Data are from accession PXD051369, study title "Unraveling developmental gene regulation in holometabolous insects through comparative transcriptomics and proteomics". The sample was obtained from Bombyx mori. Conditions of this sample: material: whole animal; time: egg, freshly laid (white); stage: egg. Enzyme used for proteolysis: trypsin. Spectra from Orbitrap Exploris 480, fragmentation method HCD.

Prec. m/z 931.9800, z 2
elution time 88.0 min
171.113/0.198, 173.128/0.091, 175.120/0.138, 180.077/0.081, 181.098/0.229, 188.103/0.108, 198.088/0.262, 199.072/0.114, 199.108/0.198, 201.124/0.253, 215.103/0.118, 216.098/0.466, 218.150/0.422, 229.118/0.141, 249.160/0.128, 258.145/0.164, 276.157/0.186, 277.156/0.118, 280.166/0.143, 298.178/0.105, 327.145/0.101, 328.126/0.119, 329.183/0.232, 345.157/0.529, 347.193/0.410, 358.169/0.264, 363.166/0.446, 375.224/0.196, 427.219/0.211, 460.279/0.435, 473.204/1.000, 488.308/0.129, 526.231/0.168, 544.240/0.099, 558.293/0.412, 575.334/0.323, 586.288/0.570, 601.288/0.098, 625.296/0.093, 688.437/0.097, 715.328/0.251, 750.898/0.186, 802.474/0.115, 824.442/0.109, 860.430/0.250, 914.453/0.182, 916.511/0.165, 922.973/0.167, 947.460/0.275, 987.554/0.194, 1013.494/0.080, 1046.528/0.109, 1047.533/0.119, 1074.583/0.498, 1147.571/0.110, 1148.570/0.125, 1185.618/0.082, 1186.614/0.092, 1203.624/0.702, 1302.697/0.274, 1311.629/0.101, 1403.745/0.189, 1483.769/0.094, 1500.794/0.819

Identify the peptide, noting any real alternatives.
QSFPTVESANNLSLVEK
Reliability: 99%

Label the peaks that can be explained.
y14 (1500.79), y11 (1203.62), b3-H2O (345.16), y10 (1074.58), b2 (216.10), b3 (363.17), y5 (575.33), b9 (947.46), y12 (1302.70), b2-H2O (198.09), int. TV (201.12), int. PT-H2O (181.10), int. PTVE (427.22), int. PT-CO (171.11), int. PT (199.11), y3 (375.22), y9 (987.55), y13 (1403.75), y2 (276.16), y14^2 (750.90), prec-H2O^2 (922.97), y8 (916.51), y2-H2O (258.15), int. PTV-H2O (280.17), int. VE (229.12), y4 (488.31), y7 (802.47), b2-NH3 (199.07), y15^2 (824.44), a2 (188.10), int. PTV (298.18), b5-NH3 (544.24), y14-NH3 (1483.77), y11-NH3 (1186.61), int. TV-CO (173.13), y11-H2O (1185.62)

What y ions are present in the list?
y2, y3, y4, y5, y7, y8, y9, y10, y11, y12, y13, y14 and y15.

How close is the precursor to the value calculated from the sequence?
Taking 931.9784 as the calculated m/z, the error equals +1.8 ppm.